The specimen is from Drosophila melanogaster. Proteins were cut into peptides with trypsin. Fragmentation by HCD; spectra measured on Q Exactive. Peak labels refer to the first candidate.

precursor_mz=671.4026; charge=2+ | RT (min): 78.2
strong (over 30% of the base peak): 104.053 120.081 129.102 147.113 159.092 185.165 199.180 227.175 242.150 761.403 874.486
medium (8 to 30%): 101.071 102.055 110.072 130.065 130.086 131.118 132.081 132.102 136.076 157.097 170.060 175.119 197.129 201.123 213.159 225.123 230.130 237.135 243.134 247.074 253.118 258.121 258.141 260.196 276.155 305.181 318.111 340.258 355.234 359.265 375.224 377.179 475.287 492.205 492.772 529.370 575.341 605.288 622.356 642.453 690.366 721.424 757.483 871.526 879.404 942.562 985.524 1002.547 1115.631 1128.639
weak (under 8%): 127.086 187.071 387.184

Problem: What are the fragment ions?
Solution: y1 (147.113), y2 (276.155), y3 (375.224), y5 (575.341), y6 (690.366), y7 (761.403), y8 (874.486), y9 (1002.547), y10 (1115.631), b2 (227.175), b3 (340.258), y1-H2O (129.102), y1-NH3 (130.086), y9-NH3 (985.524), y9-H2O^2 (492.772), a2 (199.180), int(LIQ) (355.234), int(LADS) (387.184), Q immonium (101.071), E immonium (102.055)

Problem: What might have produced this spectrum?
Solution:
  LLIQLADSLVEK	0.99